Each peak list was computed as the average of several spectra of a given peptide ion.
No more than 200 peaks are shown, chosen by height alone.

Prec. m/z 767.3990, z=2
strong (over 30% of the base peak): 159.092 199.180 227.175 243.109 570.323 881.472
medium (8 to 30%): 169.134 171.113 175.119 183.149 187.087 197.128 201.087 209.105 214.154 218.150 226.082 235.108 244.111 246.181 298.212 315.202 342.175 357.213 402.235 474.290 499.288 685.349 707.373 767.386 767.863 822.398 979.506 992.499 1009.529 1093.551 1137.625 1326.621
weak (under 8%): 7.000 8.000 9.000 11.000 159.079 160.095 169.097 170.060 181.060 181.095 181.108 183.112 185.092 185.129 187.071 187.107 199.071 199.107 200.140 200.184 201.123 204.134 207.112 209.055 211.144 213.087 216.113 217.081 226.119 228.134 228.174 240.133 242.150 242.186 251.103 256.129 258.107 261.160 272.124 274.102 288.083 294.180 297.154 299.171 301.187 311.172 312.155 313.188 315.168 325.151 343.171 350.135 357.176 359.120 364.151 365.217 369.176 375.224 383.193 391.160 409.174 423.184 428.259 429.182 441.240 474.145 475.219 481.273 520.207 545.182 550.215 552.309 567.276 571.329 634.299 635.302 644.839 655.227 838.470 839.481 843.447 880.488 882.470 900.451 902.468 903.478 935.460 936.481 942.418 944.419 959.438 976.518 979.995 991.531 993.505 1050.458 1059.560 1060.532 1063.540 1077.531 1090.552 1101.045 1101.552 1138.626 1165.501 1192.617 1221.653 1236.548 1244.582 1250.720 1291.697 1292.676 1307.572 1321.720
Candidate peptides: {"NQVVGTIN[Deamidated]FQLDGK": 0.90}
Modifications: deamidation on N8 | Formula: C67H108N18O23 | Explained intensity: 9% | Protein: D-alanyl-D-alanine carboxypeptidase DacA (dacA, P0AEB2) | Residues the ladder does not order: N1-Q2, G5-I7, F9-D12, G13-K14
Interpreted peaks: {"187.107": "y(2)-NH3+", "204.134": "y(2)+", "226.082": "b(2)-NH3+", "243.109": "b(2)+", "325.151": "b(3)-NH3+", "342.175": "b(3)+", "441.240": "b(4)+", "707.373": "y(6)+", "822.398": "y(7)+", "1093.551": "y(10)+", "1192.617": "y(11)+", "1291.697": "y(12)+"}

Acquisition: The sample comes from Escherichia coli. Fragmented using HCD.